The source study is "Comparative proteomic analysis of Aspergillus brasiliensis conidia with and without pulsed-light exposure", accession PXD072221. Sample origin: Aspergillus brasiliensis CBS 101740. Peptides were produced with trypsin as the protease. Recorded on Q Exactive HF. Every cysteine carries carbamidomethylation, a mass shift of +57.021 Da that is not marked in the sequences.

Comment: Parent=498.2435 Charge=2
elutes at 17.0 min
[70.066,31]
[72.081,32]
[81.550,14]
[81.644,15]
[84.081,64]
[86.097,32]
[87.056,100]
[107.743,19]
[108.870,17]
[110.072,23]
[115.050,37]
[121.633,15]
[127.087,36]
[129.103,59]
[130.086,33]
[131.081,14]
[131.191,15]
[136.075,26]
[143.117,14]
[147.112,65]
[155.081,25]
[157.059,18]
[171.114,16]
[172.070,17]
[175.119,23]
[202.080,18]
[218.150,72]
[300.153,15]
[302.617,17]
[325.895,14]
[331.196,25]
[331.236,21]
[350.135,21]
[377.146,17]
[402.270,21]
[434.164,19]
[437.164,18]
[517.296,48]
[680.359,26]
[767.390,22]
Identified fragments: 84.081 [imm K-NH3]; 86.097 [imm L/I]; 87.056 [a2]; 115.050 [b2]; 129.103 [y1-H2O]; 130.086 [y1-NH3]; 136.075 [imm Y]; 147.112 [y1]; 172.070 [internal-GN]; 202.080 [internal-NS]; 218.150 [y2]; 300.153 [internal-DAI]; 331.236 [y3]; 350.135 [internal-YDA]; 402.270 [y4]; 437.164 [internal-SYDA]; 517.296 [y5]; 680.359 [y6]; 767.390 [y7]
Proposed sequence: GGNSYDAIAK
Confidence: 99%
Other candidates: none found
Modified residues: none; Calculated mass: 994.4720 Da; Share of listed intensity explained: 63%; Bond coverage: 8 of 9; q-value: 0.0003; Protein match: Eukaryotic translation initiation factor 3 subunit L (ASPBRDRAFT_65600, A0A1L9UJP0); Location: 278-287; Taxon: Aspergillus brasiliensis; Precursor neutral mass: 994.472 Da; Stretches of unproven order: none